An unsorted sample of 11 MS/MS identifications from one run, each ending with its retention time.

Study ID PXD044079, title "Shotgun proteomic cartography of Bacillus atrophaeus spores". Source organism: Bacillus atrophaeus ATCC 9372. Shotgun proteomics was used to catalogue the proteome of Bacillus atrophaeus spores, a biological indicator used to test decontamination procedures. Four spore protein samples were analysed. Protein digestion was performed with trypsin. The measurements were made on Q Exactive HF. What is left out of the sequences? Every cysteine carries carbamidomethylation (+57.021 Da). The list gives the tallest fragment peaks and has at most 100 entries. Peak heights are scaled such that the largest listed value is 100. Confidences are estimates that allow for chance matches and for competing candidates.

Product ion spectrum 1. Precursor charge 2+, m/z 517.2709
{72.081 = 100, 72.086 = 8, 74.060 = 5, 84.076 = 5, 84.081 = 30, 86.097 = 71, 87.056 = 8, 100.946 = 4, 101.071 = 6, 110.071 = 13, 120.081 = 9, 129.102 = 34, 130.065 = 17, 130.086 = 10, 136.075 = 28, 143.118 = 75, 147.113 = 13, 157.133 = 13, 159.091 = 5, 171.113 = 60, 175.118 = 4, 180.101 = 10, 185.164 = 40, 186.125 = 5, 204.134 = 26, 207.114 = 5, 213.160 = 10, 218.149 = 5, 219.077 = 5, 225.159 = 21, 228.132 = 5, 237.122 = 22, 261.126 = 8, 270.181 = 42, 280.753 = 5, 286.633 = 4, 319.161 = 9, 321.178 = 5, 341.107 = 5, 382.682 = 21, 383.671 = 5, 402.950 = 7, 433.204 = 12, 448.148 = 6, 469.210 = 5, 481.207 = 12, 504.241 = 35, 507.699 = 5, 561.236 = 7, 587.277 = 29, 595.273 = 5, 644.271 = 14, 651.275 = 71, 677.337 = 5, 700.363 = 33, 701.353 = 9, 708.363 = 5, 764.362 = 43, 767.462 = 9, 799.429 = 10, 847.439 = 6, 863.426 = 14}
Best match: GLVIM[+15.9949]ANDGK
ID confidence: 0.99
Other possibilities: none in contention
Ion assignments: 72.08 = Imm-V, 84.08 = Imm-K-NH3, 86.10 = Imm-L/I, 87.06 = Imm-N, 129.10 = y_1-H2O, 130.09 = y_1-NH3, 143.12 = a_2, 147.11 = y_1, 171.11 = b_2, 185.16 = internal LV-CO, 186.13 = y_2-H2O, 204.13 = y_2, 213.16 = internal LV, 261.13 = internal IM[+15.9949], 270.18 = b_3, 319.16 = y_3, 382.68 = y_7^2, 433.20 = y_4, 448.15 = internal M[+15.9949]AND, 504.24 = y_5, 587.28 = y_6-CH4SO, 651.28 = y_6, 700.36 = y_7-CH4SO, 764.36 = y_7, 799.43 = y_8-CH4SO, 863.43 = y_8
tR = 46.5 min

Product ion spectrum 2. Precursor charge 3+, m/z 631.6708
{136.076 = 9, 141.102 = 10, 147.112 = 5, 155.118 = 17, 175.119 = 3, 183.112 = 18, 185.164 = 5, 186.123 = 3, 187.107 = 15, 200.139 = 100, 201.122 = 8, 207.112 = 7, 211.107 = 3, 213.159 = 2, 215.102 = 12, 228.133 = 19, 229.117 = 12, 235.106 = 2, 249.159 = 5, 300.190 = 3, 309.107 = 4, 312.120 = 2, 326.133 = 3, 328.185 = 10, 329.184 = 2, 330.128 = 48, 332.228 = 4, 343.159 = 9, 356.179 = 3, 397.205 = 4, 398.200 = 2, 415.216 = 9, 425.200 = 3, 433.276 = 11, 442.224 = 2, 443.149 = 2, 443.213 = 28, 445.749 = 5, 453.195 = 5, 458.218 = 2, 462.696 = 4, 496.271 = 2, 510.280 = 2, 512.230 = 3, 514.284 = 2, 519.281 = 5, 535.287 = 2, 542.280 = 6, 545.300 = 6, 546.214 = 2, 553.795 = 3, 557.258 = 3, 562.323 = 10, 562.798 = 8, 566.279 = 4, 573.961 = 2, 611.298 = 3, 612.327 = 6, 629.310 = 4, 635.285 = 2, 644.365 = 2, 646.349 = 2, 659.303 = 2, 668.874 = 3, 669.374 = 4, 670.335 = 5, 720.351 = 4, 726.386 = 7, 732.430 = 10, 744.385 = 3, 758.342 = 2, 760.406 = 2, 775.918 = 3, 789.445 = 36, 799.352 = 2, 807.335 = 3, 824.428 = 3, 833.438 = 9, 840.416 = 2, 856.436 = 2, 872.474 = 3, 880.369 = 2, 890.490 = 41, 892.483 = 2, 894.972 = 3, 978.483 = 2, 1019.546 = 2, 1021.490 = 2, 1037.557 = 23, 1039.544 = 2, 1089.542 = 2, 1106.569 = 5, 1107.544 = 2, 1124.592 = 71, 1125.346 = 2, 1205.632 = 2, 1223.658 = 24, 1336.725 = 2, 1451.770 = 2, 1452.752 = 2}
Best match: NIDVDLVSFTGGIETGKK
ID confidence: 0.99
Other possibilities: none in contention
Ion assignments: 147.11 = y_1, 185.16 = internal LV-CO, 186.12 = internal GK, 187.11 = internal VS, 200.14 = a_2, 201.12 = internal ID-CO, 207.11 = internal SF-CO, 211.11 = b_2-NH3, 213.16 = internal LV, 215.10 = internal DV, 228.13 = b_2, 229.12 = internal ID, 235.11 = internal SF, 300.19 = internal LVS, 326.13 = b_3-NH3, 328.19 = internal IDV, 330.13 = internal DVD, 332.23 = y_3, 343.16 = b_3, 415.22 = internal DLVS, 425.20 = b_4-NH3, 433.28 = y_4, 442.22 = b_4, 443.21 = internal IDVD, 445.75 = y_9^2, 510.28 = y_10-H2O^2, 519.28 = y_10^2, 553.80 = y_11-H2O^2, 557.26 = b_5, 562.32 = y_5, 562.80 = y_11^2, 612.33 = y_12^2, 668.87 = y_13^2, 669.37 = y_13^2 M+1, 670.34 = b_6, 726.39 = y_14^2, 732.43 = y_7, 775.92 = y_15^2, 789.45 = y_8, 824.43 = y_16-H2O^2, 833.44 = y_16^2, 856.44 = b_8, 872.47 = y_9-H2O, 890.49 = y_9, 1019.55 = y_10-H2O, 1037.56 = y_10, 1106.57 = y_11-H2O, 1124.59 = y_11, 1223.66 = y_12, 1336.73 = y_13, 1451.77 = y_14
tR = 104.8 min

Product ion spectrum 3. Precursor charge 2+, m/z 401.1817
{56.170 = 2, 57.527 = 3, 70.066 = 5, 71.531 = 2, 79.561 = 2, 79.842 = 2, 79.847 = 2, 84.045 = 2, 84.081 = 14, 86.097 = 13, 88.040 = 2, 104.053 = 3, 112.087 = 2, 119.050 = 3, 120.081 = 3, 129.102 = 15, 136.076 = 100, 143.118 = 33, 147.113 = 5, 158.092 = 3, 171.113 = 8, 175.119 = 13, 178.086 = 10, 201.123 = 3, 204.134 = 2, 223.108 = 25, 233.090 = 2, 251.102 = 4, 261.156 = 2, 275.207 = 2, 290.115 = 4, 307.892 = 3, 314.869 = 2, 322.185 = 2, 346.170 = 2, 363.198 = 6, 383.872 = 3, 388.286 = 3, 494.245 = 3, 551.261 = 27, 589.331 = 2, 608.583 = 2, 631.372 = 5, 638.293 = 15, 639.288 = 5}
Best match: YSGMTSR
ID confidence: 0.99
Other possibilities: none in contention
Ion assignments: 104.05 = Imm-M, 112.09 = Imm-R-NH3, 136.08 = Imm-Y, 158.09 = y_1-NH3, 175.12 = y_1, 223.11 = a_2, 233.09 = b_2-H2O, 251.10 = b_2, 290.12 = b_3-H2O, 346.17 = y_3-NH3, 363.20 = y_3, 494.25 = y_4, 551.26 = y_5, 638.29 = y_6
tR = 18.2 min

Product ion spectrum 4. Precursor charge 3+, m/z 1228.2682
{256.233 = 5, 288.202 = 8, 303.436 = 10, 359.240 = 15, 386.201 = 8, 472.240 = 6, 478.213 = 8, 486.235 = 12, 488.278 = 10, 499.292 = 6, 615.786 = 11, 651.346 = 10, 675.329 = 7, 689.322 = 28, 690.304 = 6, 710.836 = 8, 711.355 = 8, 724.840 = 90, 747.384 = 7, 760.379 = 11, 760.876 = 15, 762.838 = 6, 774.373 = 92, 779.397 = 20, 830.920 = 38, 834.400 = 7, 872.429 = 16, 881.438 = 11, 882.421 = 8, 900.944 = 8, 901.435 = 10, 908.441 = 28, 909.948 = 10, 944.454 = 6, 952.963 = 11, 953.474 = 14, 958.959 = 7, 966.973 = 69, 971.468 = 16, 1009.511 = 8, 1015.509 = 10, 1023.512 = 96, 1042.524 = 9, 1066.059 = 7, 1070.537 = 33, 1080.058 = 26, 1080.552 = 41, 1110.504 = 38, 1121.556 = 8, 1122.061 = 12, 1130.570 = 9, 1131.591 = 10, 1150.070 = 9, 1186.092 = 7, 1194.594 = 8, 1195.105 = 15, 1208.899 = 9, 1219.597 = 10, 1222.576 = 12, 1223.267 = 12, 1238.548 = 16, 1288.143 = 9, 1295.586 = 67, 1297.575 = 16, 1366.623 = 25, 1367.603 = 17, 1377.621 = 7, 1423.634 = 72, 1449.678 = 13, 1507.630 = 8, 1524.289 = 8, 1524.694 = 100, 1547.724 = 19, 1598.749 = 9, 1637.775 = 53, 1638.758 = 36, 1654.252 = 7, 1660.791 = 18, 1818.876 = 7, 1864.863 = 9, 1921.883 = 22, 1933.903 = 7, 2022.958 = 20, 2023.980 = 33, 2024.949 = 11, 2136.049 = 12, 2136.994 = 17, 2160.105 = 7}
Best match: RYGIEQSHVCFAVITGNLITGAGQSDEGAYEAIR
ID confidence: 0.99
Other possibilities: none in contention
Ion assignments: 288.20 = y_2, 359.24 = y_3, 386.20 = internal ITGN, 478.21 = internal VCFA, 486.24 = b_8^2, 488.28 = y_4, 615.79 = b_10^2, 651.35 = y_5, 689.32 = b_11^2, 724.84 = b_12^2, 747.38 = b_6, 762.84 = y_15^2, 774.37 = b_13^2, 779.40 = y_7, 830.92 = b_14^2, 834.40 = b_7, 872.43 = b_15-H2O^2, 881.44 = b_15^2, 900.94 = b_16-H2O^2, 901.44 = b_16-NH3^2, 908.44 = y_8, 909.95 = b_16^2, 952.96 = y_19-NH3^2, 953.47 = b_8-H2O, 966.97 = b_17^2, 971.47 = b_8, 1023.51 = b_18^2, 1070.54 = b_9, 1080.06 = b_19^2, 1080.55 = b_19^2 M+1, 1110.50 = y_10, 1121.56 = b_20-H2O^2, 1122.06 = b_20-NH3^2, 1130.57 = b_20^2, 1150.07 = b_21-H2O^2, 1186.09 = b_22-NH3^2, 1194.59 = b_22^2, 1195.11 = b_22^2 M+1, 1222.58 = precursor-NH3^3, 1238.55 = y_11, 1295.59 = y_12, 1366.62 = y_13, 1377.62 = b_11, 1423.63 = y_14, 1524.69 = y_15, 1547.72 = b_13, 1637.78 = y_16, 1654.25 = b_31-NH3^2, 1818.88 = b_16, 2022.96 = y_20, 2136.05 = y_21
tR = 108.0 min

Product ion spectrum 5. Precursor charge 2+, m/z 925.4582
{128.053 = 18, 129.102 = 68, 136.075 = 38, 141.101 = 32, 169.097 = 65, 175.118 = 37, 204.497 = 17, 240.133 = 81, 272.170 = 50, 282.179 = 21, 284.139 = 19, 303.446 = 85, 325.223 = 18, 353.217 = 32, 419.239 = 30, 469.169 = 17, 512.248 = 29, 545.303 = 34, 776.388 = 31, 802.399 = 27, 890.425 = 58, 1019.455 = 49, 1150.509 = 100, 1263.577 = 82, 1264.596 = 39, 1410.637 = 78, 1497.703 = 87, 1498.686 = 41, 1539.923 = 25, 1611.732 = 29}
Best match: APALSFLMENGHYFPR
ID confidence: 0.99
Other possibilities: none in contention
Ion assignments: 136.08 = Imm-Y, 141.10 = a_2, 169.10 = b_2, 175.12 = y_1, 240.13 = b_3, 272.17 = y_2, 282.18 = internal PAL, 325.22 = a_4, 353.22 = b_4, 419.24 = y_3, 776.39 = y_6, 890.43 = y_7, 1019.46 = y_8, 1150.51 = y_9, 1263.58 = y_10, 1497.70 = y_12
tR = 106.3 min

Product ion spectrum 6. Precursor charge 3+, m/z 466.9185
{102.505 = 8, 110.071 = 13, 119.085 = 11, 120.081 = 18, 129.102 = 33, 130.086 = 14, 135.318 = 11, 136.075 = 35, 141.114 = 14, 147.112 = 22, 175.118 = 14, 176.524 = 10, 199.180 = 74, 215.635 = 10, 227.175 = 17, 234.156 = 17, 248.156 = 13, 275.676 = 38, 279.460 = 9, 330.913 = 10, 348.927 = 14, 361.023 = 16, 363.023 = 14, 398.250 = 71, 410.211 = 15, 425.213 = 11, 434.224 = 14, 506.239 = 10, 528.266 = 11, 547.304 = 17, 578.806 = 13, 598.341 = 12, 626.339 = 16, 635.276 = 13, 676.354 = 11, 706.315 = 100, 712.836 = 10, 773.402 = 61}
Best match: LRQPMPELTGEK
ID confidence: 0.99
Other possibilities: none in contention
Ion assignments: 129.10 = y_1-H2O, 130.09 = y_1-NH3, 147.11 = y_1, 248.16 = b_4^2, 398.25 = b_3, 434.22 = y_4, 547.30 = y_5, 626.34 = b_5, 676.35 = y_6, 773.40 = y_7
tR = 50.6 min

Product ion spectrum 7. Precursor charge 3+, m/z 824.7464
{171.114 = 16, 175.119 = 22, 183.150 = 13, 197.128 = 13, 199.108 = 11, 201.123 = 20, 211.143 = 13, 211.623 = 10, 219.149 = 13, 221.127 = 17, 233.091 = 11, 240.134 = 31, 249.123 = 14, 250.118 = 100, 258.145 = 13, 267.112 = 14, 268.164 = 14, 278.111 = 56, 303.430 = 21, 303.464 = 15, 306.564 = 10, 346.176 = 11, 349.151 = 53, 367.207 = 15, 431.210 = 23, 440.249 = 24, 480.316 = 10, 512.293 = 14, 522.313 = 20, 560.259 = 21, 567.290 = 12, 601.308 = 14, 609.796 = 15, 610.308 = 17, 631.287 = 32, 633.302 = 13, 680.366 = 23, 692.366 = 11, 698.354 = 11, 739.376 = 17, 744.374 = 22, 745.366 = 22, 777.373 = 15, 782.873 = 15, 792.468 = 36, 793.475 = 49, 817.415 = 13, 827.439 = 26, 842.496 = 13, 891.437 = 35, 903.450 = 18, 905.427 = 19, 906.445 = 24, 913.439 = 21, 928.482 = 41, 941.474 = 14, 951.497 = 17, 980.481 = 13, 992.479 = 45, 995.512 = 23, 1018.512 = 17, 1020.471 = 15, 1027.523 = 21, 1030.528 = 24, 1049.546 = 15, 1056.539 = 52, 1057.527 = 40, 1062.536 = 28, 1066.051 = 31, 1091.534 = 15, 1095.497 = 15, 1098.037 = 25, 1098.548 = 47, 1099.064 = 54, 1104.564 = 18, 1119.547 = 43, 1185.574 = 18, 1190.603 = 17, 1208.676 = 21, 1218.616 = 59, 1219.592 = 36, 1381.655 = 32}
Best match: NYAASLVRDEVYVTFLAEHM[+15.9949]K
ID confidence: 0.99
Other possibilities: none in contention
Ion assignments: 250.12 = a_2, 278.11 = b_2, 349.15 = b_3, 367.21 = y_3-CH4SO, 431.21 = y_3, 560.26 = y_4, 567.29 = y_5-CH4SO, 601.31 = b_11-NH3^2, 631.29 = y_5, 744.37 = y_6, 782.87 = b_14-NH3^2, 827.44 = y_7-CH4SO, 891.44 = y_7, 928.48 = y_8-CH4SO, 992.48 = y_8, 1018.51 = y_17-NH3^2, 1062.54 = y_18^2, 1091.53 = y_9, 1119.55 = b_10, 1218.62 = b_11, 1381.66 = b_12
tR = 107.1 min

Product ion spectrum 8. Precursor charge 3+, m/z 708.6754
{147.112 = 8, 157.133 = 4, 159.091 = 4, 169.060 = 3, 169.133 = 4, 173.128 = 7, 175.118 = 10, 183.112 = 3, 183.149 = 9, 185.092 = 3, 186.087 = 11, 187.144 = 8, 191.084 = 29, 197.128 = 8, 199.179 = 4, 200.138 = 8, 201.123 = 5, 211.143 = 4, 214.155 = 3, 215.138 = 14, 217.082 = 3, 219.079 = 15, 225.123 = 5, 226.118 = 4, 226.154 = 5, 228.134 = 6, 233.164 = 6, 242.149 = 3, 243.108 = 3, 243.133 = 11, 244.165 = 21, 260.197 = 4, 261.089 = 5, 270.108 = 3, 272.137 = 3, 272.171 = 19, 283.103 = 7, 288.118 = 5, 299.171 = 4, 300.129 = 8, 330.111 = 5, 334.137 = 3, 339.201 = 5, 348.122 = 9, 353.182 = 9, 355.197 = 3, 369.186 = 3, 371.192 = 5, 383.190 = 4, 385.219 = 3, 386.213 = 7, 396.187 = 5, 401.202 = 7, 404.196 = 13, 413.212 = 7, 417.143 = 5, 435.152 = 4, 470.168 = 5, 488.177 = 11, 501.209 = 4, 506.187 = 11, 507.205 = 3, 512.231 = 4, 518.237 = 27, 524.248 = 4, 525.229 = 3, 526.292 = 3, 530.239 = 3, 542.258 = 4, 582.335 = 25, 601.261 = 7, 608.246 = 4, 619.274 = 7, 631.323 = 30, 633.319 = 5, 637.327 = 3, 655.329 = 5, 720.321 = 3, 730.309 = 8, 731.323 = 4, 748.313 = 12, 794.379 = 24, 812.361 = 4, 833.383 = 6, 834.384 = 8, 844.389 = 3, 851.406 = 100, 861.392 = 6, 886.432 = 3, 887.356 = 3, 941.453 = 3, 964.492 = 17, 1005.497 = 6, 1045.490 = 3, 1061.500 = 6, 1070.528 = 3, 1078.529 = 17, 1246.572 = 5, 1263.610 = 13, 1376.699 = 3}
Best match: SMESAIEIGQNLGYINCPK
ID confidence: 0.99
Other possibilities: none in contention
Ion assignments: 147.11 = y_1, 186.09 = internal GQ, 191.08 = a_2, 200.14 = internal NL-CO, 215.14 = internal IE-CO, 217.08 = internal ES, 219.08 = b_2, 225.12 = internal IE-H2O, 226.15 = y_2-H2O, 228.13 = internal NL, 243.11 = internal QN, 243.13 = internal IE, 244.17 = y_2, 261.09 = internal ME, 270.11 = internal ESA-H2O, 288.12 = internal ESA, 299.17 = internal IGQ, 300.13 = internal GQN, 330.11 = b_3-H2O, 348.12 = b_3, 401.20 = internal ESAI, 404.20 = y_3, 413.21 = internal IGQN, 417.14 = b_4-H2O, 435.15 = b_4, 488.18 = b_5-H2O, 501.21 = y_4-NH3, 506.19 = b_5, 518.24 = y_4, 601.26 = b_6-H2O, 619.27 = b_6, 631.32 = y_5, 720.32 = a_7, 730.31 = b_7-H2O, 748.31 = b_7, 794.38 = y_6, 834.38 = y_7-NH3, 851.41 = y_7, 861.39 = b_8, 964.49 = y_8, 1061.50 = y_9-NH3, 1078.53 = y_9, 1246.57 = y_11-NH3, 1263.61 = y_11, 1376.70 = y_12
tR = 107.8 min

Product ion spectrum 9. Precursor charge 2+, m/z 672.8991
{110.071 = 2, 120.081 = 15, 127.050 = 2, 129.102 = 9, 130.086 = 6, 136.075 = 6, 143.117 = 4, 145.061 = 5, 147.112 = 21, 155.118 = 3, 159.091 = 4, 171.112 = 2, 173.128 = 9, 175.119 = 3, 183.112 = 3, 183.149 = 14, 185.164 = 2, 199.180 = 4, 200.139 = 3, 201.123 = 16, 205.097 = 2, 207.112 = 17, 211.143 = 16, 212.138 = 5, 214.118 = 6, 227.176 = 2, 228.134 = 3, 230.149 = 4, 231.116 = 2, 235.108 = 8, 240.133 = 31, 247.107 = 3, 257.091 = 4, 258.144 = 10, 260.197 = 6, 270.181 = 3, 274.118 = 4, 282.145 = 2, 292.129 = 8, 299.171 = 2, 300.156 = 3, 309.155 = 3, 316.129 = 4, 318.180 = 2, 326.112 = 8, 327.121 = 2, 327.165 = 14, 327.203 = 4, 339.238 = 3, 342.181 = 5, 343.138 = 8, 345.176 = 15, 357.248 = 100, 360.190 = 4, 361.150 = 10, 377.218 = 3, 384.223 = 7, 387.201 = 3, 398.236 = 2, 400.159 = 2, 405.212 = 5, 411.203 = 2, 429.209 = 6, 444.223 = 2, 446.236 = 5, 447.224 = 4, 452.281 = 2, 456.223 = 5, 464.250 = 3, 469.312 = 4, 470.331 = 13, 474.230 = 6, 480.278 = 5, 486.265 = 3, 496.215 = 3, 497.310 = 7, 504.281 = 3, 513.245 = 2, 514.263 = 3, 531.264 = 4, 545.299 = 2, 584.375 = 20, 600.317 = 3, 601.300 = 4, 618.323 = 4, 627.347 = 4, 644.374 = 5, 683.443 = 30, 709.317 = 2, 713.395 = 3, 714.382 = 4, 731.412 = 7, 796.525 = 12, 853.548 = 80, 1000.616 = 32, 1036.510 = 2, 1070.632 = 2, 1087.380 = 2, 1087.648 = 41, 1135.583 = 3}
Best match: GSISFGLVNIPIK
ID confidence: 0.99
Other possibilities: none in contention
Ion assignments: 120.08 = Imm-F, 127.05 = b_2-H2O, 129.10 = y_1-H2O, 130.09 = y_1-NH3, 143.12 = internal GL-CO, 145.06 = b_2, 147.11 = y_1, 171.11 = internal GL, 173.13 = internal SI-CO, 183.11 = internal SI-H2O, 183.15 = internal IP-CO, 200.14 = internal NI-CO, 201.12 = internal SI, 205.10 = internal FG, 207.11 = internal SF-CO, 211.14 = internal IP, 214.12 = internal VN, 228.13 = internal NI, 230.15 = a_3, 235.11 = internal SF, 240.13 = b_3-H2O, 258.14 = b_3, 260.20 = y_2, 270.18 = internal GLV, 274.12 = internal SFG-H2O, 292.13 = internal SFG, 318.18 = internal FGL, 327.17 = b_4-H2O, 327.20 = internal LVN, 339.24 = y_3-H2O, 345.18 = b_4, 357.25 = y_3, 384.22 = internal GLVN, 405.21 = internal ISFG, 470.33 = y_4, 474.23 = b_5-H2O, 584.38 = y_5, 683.44 = y_6, 796.53 = y_7, 853.55 = y_8, 1000.62 = y_9, 1087.65 = y_10
tR = 113.3 min

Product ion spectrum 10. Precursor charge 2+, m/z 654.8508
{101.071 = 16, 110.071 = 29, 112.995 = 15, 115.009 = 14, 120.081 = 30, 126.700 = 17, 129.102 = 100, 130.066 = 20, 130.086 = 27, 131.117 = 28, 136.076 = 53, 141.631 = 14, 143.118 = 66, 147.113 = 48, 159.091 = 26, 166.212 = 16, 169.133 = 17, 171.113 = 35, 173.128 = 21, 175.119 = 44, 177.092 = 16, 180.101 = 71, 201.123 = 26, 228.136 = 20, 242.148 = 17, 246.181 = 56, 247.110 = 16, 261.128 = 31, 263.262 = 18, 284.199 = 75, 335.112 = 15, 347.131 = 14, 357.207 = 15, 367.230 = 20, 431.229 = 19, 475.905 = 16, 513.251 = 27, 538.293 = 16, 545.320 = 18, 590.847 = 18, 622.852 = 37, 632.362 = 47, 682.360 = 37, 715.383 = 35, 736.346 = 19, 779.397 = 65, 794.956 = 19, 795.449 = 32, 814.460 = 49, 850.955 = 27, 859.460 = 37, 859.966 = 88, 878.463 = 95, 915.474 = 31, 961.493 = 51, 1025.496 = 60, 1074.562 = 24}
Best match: GLLM[+15.9949]VM[+15.9949]SGIEVK
ID confidence: 0.99
Other possibilities: none in contention
Ion assignments: 129.10 = y_1-H2O, 130.09 = y_1-NH3, 143.12 = a_2, 147.11 = y_1, 171.11 = b_2, 246.18 = y_2, 284.20 = b_3, 431.23 = b_4, 513.25 = y_9^2, 622.85 = precursor-CH4SO^2, 632.36 = y_6, 779.40 = y_7, 878.46 = y_8, 1025.50 = y_9
tR = 84.3 min

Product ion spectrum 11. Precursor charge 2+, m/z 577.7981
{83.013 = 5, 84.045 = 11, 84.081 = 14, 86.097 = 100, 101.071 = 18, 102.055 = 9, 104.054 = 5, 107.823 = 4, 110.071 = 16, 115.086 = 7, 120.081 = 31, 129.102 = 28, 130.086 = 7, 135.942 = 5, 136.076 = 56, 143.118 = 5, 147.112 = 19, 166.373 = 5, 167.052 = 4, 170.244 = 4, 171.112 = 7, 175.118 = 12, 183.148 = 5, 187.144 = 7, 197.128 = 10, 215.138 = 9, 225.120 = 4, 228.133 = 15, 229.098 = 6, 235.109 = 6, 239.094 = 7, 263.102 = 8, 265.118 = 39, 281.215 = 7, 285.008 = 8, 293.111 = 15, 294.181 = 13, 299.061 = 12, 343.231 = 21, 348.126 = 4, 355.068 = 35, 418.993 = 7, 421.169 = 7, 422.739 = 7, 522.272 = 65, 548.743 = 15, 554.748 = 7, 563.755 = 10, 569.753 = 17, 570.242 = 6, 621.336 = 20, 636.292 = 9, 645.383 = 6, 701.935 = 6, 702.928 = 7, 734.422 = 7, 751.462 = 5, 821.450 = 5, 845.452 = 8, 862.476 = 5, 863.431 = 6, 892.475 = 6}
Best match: YEQLVPMFK
ID confidence: 0.99
Other possibilities: none in contention
Ion assignments: 84.05 = Imm-E-H2O, 84.08 = Imm-K-NH3, 86.10 = Imm-L/I, 101.07 = Imm-Q, 102.06 = Imm-E, 104.05 = Imm-M, 120.08 = Imm-F, 129.10 = y_1-H2O, 130.09 = y_1-NH3, 136.08 = Imm-Y, 147.11 = y_1, 197.13 = internal VP, 229.10 = internal PM, 265.12 = a_2, 293.11 = b_2, 294.18 = y_2, 421.17 = b_3, 522.27 = y_4, 621.34 = y_5, 734.42 = y_6, 845.45 = y_7-NH3, 862.48 = y_7
tR = 95.6 min